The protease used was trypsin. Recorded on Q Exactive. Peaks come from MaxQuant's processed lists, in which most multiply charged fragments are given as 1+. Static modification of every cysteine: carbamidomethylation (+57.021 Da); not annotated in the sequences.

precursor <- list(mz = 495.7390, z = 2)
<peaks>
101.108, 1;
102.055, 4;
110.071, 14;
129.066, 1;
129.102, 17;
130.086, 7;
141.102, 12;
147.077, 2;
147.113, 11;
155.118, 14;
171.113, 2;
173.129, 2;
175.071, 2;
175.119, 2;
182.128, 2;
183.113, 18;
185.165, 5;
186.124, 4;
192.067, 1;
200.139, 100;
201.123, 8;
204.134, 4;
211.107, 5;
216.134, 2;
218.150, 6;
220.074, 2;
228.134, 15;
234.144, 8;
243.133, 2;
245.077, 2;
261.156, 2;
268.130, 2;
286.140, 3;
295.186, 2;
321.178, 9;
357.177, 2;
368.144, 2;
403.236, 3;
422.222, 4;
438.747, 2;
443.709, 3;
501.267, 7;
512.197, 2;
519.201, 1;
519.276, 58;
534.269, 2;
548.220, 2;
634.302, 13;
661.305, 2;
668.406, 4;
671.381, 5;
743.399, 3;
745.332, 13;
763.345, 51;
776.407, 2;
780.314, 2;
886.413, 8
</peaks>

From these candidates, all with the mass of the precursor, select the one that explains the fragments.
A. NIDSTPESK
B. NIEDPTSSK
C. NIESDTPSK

B, sequence NIEDPTSSK.

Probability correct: 99%
Peak labels: 147.113: y1, 234.144: y2, 321.178: y3, 422.222: y4, 519.276: y5, 634.302: y6, 763.345: y7, 228.134: b2, 357.177: b3, 129.102: y1-H2O, 130.086: y1-NH3, 216.134: y2-H2O, 501.267: y5-H2O, 745.332: y7-H2O, 211.107: b2-NH3, 200.139: a2, 147.077: internal SS-CO, 175.071: internal SS, 243.133: internal IE, 245.077: internal ED, 268.130: internal PTS-H2O, 286.140: internal PTS, 101.108: Imm-K, 102.055: Imm-E